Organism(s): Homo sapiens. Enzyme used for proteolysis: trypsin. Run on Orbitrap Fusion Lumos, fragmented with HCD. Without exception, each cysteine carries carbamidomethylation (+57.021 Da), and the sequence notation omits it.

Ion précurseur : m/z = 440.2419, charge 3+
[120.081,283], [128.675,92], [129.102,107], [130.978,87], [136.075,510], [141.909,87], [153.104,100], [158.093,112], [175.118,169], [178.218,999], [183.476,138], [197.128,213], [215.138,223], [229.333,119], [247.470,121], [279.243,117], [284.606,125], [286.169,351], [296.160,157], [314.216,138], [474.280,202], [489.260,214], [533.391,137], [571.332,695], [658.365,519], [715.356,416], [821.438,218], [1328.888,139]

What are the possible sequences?
1) ELAALYSPGK[GG]R, 99%

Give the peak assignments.
136.08: imm. Y | 158.09: y1-NH3 | 175.12: y1 | 215.14: a2 | 286.17: y4^2+ | 296.16: b3-H2O | 474.28: y3 | 571.33: y4 | 658.37: y5

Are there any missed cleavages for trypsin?
There are none.

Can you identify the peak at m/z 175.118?
That's y1 at m/z 175.118, in other words the last residue (R), charge 1+.

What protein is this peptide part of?
Plasmanylethanolamine desaturase 1 (PEDS1, A5PLL7), residues 33 to 43.